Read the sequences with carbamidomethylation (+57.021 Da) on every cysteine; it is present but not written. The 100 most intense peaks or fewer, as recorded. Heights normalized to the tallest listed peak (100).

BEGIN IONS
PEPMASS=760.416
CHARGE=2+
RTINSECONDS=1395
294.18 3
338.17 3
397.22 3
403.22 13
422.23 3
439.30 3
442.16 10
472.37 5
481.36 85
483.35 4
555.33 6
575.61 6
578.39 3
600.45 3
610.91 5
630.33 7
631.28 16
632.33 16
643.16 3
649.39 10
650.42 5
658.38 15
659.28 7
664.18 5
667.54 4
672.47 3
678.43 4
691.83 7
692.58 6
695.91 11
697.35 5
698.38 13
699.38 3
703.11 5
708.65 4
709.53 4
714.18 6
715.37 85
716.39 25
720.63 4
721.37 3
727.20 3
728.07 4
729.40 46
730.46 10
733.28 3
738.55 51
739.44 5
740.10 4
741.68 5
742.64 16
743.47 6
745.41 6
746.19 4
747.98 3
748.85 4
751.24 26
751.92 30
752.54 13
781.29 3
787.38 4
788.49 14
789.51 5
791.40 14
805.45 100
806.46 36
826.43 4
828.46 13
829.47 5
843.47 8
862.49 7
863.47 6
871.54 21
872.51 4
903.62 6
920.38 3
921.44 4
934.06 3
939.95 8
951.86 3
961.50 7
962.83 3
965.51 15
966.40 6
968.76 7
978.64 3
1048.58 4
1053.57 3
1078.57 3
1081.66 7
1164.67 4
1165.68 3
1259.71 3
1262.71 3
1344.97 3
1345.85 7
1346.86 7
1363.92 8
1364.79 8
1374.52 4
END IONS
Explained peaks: y2 +YR (338.17), y3 +T (439.30), y5 +PI (649.39), y7 +GV (805.45), y7^2 (403.22), y10 +GAN[Deamidated] (1048.58), y12 +TL (1262.71), b4 (472.37), b6 +GA (600.45), b7 +N[Deamidated] (715.37), b9 +GV (871.54), b11 +PI (1081.66), y3-17 (422.23), y5-18 (631.28), y7-18 (787.38), y7-17 (788.49), b7-18 (697.35), b7-17 (698.38), b12-18 (1164.67), precursor-18^2 (751.24), y5 M+1 (650.42), b7-17 M+1 (699.38), b7 M+1 (716.39), y7-17 M+1 (789.51), y7 M+1 (806.46), b9 M+1 (872.51)
Best candidate: RTTLGAN[Deamidated]GVPITYR (very strong, 99%)
Mods: deamidation on N7
Monoisotopic mass: 1518.8154 Da
Explained intensity: 40%
Bonds covered: 7 of 13
Protein match: Uncharacterized protein (Tb11.01.6620, Q381T7)
Residues: 493-506
Observed mass: 1518.817 Da

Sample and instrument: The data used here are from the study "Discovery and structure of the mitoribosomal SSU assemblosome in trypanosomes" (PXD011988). This one is from Trypanosoma brucei brucei TREU927. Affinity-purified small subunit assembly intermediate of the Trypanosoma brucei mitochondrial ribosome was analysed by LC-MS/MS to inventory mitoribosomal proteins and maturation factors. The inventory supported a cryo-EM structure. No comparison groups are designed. Sample conditions: strain: TREU927; material: affinity-purified mitoribosomal small subunit assembly intermediate. Cleavage enzyme: trypsin. Data were collected on LTQ Orbitrap Elite. Fragment masses are of low resolution, good to about 0.5 m/z.